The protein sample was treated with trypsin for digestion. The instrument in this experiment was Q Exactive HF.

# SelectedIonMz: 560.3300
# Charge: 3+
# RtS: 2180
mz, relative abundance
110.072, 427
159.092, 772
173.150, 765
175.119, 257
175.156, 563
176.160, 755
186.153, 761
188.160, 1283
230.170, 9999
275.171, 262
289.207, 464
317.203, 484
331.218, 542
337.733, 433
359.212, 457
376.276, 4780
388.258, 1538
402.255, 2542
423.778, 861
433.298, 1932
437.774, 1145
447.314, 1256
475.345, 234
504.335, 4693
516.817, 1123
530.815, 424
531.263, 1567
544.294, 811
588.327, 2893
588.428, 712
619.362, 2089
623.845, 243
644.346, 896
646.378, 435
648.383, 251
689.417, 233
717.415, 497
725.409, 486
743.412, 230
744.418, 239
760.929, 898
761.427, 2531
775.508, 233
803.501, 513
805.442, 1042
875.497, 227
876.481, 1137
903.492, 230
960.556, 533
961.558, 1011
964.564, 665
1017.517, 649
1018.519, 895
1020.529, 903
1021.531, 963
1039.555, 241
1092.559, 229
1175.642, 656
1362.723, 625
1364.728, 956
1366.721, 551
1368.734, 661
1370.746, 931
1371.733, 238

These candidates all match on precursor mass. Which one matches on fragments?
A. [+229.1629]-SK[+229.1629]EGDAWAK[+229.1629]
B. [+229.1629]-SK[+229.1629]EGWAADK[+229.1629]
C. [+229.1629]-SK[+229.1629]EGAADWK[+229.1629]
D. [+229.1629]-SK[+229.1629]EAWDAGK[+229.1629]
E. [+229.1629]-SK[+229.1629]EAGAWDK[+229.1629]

D, peptide [+229.1629]-SK[+229.1629]EAWDAGK[+229.1629]. Looking at matched b and y ions, we get 7 for A, 6 for B, 6 for C, 15 for D and 8 for E.

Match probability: 99%
Peak identities:
- 376.276: y1
- 433.298: y2
- 504.335: y3
- 619.362: y4
- 805.442: y5
- 876.481: y6
- 317.203: b1
- 337.733: b2++
- 803.501: b3
- 402.255: b3++
- 437.774: b4++
- 530.815: b5++
- 1175.642: b6
- 588.327: b6++
- 623.845: b7++
- 289.207: a1
- 775.508: a3
- 159.092: immonium W
- 230.170: intact tag